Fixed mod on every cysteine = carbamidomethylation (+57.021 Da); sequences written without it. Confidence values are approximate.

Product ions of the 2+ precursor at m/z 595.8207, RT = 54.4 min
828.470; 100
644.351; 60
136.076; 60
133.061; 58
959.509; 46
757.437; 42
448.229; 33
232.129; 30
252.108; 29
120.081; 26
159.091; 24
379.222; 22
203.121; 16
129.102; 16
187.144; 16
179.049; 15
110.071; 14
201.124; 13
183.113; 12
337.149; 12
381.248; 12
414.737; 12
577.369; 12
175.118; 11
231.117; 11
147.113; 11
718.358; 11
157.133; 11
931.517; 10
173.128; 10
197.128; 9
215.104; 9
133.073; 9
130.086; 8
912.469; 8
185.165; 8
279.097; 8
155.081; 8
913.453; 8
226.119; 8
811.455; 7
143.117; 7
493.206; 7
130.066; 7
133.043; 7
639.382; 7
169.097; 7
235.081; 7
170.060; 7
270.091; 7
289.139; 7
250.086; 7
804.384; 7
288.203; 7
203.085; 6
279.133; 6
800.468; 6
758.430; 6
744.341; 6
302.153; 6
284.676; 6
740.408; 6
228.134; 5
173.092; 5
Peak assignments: y1 133.061, y2 232.129, b2 252.108, b4 448.229, b6 644.351, b7 757.437, b7++ 379.222, b8 828.470, b8++ 414.737, b9 959.509, y2-NH3 215.104, b2-NH3 235.081, b7-NH3 740.408, a9 931.517, int(PV) 197.128, int(AM) 203.085, int(MV-CO) 203.121, int(MV) 231.117, int(AMV) 302.153, int(PVIA) 381.248, int(PVPVIA) 577.369, imm. H 110.071
Possible sequences:
1. NHPVPVIAMVN	very strong, 99%
PTMs: none | Chemical formula: C53H87N15O14S | Calculated monoisotopic mass: 1189.6278 Da | Matched intensity: 55% | Species: Homo sapiens | Observed mass: 1189.627 Da | Cleavage: one end was not made by the enzyme | Order not fixed by the main ion series: N1-H2, P3-V4, P5-V6

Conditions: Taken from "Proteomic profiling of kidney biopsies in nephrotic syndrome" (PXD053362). The sample derives from Homo sapiens. Sample conditions: material: laser-microdissected kidney biopsy tissue (FFPE); clinical group: idiopathic nephrotic syndrome. The proteins had been digested by trypsin. Instrument: Orbitrap Exploris 480; fragmentation: HCD.